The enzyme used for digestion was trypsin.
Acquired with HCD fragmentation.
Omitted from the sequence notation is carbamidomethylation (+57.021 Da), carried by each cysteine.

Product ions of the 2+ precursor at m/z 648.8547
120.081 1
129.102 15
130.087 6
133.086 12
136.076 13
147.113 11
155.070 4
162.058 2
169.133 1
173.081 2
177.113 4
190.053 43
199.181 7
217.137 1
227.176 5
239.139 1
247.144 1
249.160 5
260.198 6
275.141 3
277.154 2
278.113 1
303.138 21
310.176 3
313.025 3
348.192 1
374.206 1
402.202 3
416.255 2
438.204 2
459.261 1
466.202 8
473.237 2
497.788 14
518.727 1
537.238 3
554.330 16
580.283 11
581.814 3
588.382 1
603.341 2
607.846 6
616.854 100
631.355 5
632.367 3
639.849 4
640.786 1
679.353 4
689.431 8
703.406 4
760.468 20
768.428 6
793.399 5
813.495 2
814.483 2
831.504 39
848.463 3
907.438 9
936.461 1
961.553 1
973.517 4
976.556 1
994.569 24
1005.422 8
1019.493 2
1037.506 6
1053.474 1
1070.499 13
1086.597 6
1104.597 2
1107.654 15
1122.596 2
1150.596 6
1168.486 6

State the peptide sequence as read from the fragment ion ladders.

Precursor (2+) at m/z 648.8547: neutral mass 1295.695 Da.

y ions in order from the C-terminus, measured from water plus a proton (19.018):
y1 147.113: +128.095 = K
y2 260.198: +113.085 = L/I
y ion 588.382: +328.184 = a gap (residues unknown)
y ion 689.431: +101.049 = T
y ion 760.468: +71.037 = A
y ion 831.504: +71.036 = A
y ion 994.569: +163.065 = Y
y ion 1107.654: +113.085 = L/I
Interval from the last y ion to the full peptide (MH+): 189.05 = M(+15.99) with the terminal +42.01

Reading from the N-terminal end, the b series starts at a proton (1.007):
b1 190.053: +189.046 = M(+15.99) with the terminal +42.01
b2 303.138: +113.085 = L/I
b3 466.202: +163.064 = Y
b4 537.238: +71.036 = A
b ion 936.461: +399.223 = a gap (residues unknown)
b ion 1037.506: +101.045 = T
b ion 1150.596: +113.090 = L/I
Beyond the last b ion, up to the whole peptide (MH+, less water): 128.10 = K

Given the precursor mass, the b ion at 936.461 and the y ion at 588.382 break bonds that are 227.13 apart: possibly A + R, or L/I + N, or Q + V

The steps fix (+42.01)-M(+15.99)LYAAT[227.13 Da]TLK, where a mass stands for residues that they leave open. Any L could be I.

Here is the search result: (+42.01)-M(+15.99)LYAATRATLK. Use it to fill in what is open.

227.13: RA, 227.138 by calculation
Calculated mass 1295.691 Da; observed 1295.695 Da.

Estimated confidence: 0.99
Assigned peaks:
y1 147.113
y2 260.198
y5 588.382
y6 689.431
y7 760.468
y8 831.504
y8 2+ 416.255
y9 994.569
y9 2+ 497.788
y10 1107.654
y10 2+ 554.330
b1 190.053
b2 303.138
b3 466.202
b4 537.238
b8 936.461
b9 1037.506
b10 1150.596
y1-H2O 129.102
y1-NH3 130.087
y8-H2O 813.495
y8-NH3 814.483
y9-H2O 976.556
b2-CH4SO 239.139
b3-CH4SO 402.202
b4-CH4SO 473.237
b9-CH4SO 973.517
b9-H2O 1019.493
b10-CH4SO 1086.597
a1 162.058
a2 275.141
a3 438.204
a10 1122.596
p-CH4SO 2+ 616.854
p-H2O 2+ 639.849
internal-LY-CO 249.160
internal-LY 277.154
internal-LYA 348.192
immonium Y 136.076